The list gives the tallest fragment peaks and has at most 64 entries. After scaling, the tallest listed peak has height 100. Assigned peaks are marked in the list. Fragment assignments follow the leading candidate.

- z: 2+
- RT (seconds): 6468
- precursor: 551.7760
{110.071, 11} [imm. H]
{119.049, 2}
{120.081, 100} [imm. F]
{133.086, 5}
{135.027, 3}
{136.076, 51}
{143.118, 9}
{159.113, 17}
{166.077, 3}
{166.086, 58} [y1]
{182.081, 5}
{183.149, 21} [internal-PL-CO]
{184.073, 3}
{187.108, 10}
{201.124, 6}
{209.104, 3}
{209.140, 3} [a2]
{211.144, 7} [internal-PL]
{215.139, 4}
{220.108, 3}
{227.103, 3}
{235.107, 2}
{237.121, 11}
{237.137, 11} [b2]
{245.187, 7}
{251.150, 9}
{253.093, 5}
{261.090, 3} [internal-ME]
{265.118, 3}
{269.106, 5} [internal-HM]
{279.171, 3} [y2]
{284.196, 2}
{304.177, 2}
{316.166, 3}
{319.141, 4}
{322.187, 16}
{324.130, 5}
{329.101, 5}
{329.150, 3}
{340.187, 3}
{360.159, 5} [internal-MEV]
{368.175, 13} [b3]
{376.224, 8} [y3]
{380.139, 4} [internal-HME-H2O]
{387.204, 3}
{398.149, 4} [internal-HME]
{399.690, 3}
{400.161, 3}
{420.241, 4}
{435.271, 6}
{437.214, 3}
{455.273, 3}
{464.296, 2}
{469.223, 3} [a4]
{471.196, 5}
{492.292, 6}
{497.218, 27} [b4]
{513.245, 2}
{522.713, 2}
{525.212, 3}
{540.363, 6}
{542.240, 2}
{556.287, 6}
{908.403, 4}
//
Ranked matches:
1) VHMEVMPLF, high
Mods: none
Formula: C51H79N11O12S2
Precursor mass error: +2.1 ppm
Intensity explained: 51%
Bond coverage: 6 of 8
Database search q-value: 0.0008
Protein: Trafficking protein particle complex subunit 10 (TRAPPC10, P48553)
Position in protein: 1145-1153
Stretches of unproven order: V1-H2, V5-M6

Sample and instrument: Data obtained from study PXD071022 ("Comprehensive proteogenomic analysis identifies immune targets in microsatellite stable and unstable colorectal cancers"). The sample was prepared from Homo sapiens. The sample: material: primary tumor tissue (colon); clinical group: colorectal adenocarcinoma; extract: HLA class I peptides (W6/32 immunoprecipitation). Measurement was carried out with no protease digestion. MS used: Orbitrap Ascend.